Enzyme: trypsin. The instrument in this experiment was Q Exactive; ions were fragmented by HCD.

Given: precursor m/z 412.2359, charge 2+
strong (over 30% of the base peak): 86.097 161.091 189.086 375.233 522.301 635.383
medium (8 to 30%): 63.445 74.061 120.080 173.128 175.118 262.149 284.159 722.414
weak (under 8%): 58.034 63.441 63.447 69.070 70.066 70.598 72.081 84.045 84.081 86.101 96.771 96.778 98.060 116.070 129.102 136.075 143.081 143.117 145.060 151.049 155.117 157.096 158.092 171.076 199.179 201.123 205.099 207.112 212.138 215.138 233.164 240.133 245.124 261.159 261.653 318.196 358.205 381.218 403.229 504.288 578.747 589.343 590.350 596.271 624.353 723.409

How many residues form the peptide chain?
Its length is 7 residues.

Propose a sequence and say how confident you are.
#1 TSIFLSR - probable

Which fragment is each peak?
175.118 -> y1, 262.149 -> y2, 375.233 -> y3, 522.301 -> y4, 261.653 -> y4(2+), 635.383 -> y5, 318.196 -> y5(2+), 722.414 -> y6, 189.086 -> b2, 158.092 -> y1-17, 245.124 -> y2-17, 358.205 -> y3-17, 504.288 -> y4-18, 171.076 -> b2-18, 284.159 -> b3-18, 74.061 -> a1, 161.091 -> a2, 403.229 -> p-18(2+), 173.128 -> int(SI-28), 201.123 -> int(SI), 233.164 -> int(IF-28), 261.159 -> int(IF), 86.097 -> imm. L/I, 120.080 -> imm. F